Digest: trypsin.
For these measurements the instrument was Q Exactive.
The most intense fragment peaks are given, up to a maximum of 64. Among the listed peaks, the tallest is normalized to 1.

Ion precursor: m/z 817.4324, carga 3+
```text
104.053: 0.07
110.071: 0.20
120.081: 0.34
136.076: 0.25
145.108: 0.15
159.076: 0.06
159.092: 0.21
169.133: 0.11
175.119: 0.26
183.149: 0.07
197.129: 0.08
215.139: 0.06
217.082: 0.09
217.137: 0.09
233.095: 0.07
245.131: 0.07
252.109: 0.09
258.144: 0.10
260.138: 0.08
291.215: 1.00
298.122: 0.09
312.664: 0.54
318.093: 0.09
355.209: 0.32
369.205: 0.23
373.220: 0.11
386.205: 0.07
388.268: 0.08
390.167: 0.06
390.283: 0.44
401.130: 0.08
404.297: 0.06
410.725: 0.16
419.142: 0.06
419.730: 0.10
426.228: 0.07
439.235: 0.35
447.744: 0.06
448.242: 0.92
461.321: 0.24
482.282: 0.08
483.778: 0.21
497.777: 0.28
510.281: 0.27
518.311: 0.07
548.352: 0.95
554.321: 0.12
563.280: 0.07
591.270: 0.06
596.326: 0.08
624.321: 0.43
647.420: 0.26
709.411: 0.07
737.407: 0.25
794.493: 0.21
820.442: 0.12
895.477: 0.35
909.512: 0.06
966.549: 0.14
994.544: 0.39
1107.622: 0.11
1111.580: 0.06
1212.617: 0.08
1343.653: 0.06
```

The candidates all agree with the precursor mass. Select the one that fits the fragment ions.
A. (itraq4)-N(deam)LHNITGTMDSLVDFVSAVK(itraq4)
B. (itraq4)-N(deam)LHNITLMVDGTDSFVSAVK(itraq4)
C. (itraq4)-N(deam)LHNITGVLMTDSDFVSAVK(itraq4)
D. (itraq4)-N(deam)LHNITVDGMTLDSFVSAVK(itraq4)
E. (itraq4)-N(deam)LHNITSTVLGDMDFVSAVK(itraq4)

Choice C ((itraq4)-N(deam)LHNITGVLMTDSDFVSAVK(itraq4)). The b and y ions that match come to 17 for A, 14 for B, 24 for C, 14 for D and 16 for E.

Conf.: 99%
Peak identities: 104.053 = M immonium, 110.071 = H immonium, 120.081 = F immonium, 145.108 = intact tag, 159.076 = int. TG, 197.129 = int. IT-H2O, 215.139 = int. IT, 217.082 = int. TD, 217.137 = int. LM-CO, 233.095 = int. MT, 245.131 = int. LM, 252.109 = int. HN, 258.144 = int. TGV, 260.138 = b1, 291.215 = y1, 312.664 = b4++, 318.093 = int. DSD, 355.209 = b2-H2O, 369.205 = b5++, 373.220 = b2, 386.205 = int. NITG, 390.283 = y2, 410.725 = b6-H2O++, 419.142 = int. TDSD, 419.730 = b6++, 439.235 = b7-H2O++, 448.242 = b7++, 461.321 = y3, 482.282 = a3, 497.777 = b8++, 510.281 = b3, 548.352 = y4, 554.321 = b9++, 596.326 = a4, 624.321 = b4, 647.420 = y5, 709.411 = a5, 737.407 = b5, 794.493 = y6, 820.442 = b6-H2O, 895.477 = b7, 909.512 = y7, 966.549 = a8, 994.544 = b8, 1107.622 = b9, 1111.580 = y9, 1212.617 = y10, 1343.653 = y11